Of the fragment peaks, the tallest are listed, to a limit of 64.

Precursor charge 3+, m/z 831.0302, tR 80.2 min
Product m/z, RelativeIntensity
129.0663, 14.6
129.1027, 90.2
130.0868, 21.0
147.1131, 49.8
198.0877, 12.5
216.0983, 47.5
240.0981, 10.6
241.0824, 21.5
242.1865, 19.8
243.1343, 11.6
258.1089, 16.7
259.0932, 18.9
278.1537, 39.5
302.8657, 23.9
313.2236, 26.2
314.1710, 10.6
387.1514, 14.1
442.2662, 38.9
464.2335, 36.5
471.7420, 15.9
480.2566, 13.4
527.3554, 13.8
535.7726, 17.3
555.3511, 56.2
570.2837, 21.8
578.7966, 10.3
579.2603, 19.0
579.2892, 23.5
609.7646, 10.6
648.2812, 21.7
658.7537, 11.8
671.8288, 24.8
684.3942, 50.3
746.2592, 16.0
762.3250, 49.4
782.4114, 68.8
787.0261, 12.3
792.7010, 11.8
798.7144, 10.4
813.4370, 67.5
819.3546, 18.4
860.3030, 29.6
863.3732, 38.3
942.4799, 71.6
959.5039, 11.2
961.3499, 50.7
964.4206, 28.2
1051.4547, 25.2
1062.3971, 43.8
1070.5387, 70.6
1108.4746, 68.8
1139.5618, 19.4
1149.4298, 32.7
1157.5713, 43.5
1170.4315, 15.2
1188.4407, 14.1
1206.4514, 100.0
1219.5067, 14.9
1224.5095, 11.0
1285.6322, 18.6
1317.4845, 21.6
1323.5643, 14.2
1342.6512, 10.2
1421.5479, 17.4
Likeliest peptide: KIAELEEEQSQGSTTNS(+79.97)DWMK
Confidence: firm, 99%
Precursor error: +2.6 ppm; Intensity explained: 87%; Cleavages seen: 19 of 20; Order not shown by the fragments: K1-I2
Labelled peaks: 147.1131 (y1) | 278.1537 (y2) | 464.2335 (y3) | 579.2603 (y4) | 746.2592 (y5) | 860.3030 (y6) | 961.3499 (y7) | 1062.3971 (y8) | 1149.4298 (y9) | 1206.4514 (y10) | 1421.5479 (y12) | 242.1865 (b2) | 313.2236 (b3) | 442.2662 (b4) | 555.3511 (b5) | 684.3942 (b6) | 813.4370 (b7) | 942.4799 (b8) | 471.7420 (b8++) | 1070.5387 (b9) | 535.7726 (b9++) | 1157.5713 (b10) | 579.2892 (b10++) | 1285.6322 (b11) | 1342.6512 (b12) | 671.8288 (b12++) | 129.1027 (y1-H2O) | 130.0868 (y1-NH3) | 648.2812 (y5-H3PO4) | 762.3250 (y6-H3PO4) | 863.3732 (y7-H3PO4) | 964.4206 (y8-H3PO4) | 1051.4547 (y9-H3PO4) | 1108.4746 (y10-H3PO4) | 1188.4407 (y10-H2O) | 1317.4845 (y11-NH3) | 658.7537 (y11-H2O++) | 1323.5643 (y12-H3PO4) | 1139.5618 (b10-H2O) | 570.2837 (b10-H2O++) | 527.3554 (a5) | 198.0877 (internal QS-H2O) | 216.0983 (internal QS) | 240.0981 (internal EQ-H2O) | 241.0824 (internal EE-H2O) | 243.1343 (internal EL) | 258.1089 (internal EQ) | 259.0932 (internal EE) | 314.1710 (internal IAE) | 387.1514 (internal EEQ)

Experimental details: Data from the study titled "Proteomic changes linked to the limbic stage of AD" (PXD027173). The sample was sourced from Homo sapiens. Experimental condition: material: brain tissue, entorhinal cortex; clinical group: Alzheimer's disease (Braak stage III-IV); extract: Fe(III)-IMAC phosphopeptide enrichment. Enzyme used for proteolysis: trypsin. Fragment spectra were generated by HCD and measured on Q Exactive HF.